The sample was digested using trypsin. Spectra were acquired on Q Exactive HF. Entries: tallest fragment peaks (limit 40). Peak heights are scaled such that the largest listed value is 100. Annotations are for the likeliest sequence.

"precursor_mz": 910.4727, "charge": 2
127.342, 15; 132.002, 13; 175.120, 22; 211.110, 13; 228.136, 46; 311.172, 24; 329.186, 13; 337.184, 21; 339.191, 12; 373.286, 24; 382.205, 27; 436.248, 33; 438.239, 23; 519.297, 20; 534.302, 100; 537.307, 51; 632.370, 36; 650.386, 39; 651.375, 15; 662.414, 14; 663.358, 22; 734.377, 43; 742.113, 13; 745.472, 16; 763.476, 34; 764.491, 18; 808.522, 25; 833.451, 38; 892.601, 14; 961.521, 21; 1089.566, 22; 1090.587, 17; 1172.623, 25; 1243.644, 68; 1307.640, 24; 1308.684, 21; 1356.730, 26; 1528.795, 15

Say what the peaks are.
175.120 [y1]; 211.110 [b2-NH3]; 228.136 [b2]; 311.172 [b3-H2O]; 329.186 [b3]; 382.205 [b4-H2O]; 534.302 [y4]; 663.358 [y5]; 734.377 [y6]; 833.451 [y7]; 961.521 [y8]; 1089.566 [y9]; 1243.644 [y11-CH4SO]; 1307.640 [y11]; 1356.730 [y12-CH4SO]

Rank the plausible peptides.
VQTAIAM(ox)QQVAEPYVR
Probability: 0.99

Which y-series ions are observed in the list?
y1, y4, y5, y6, y7, y8, y9 and y11.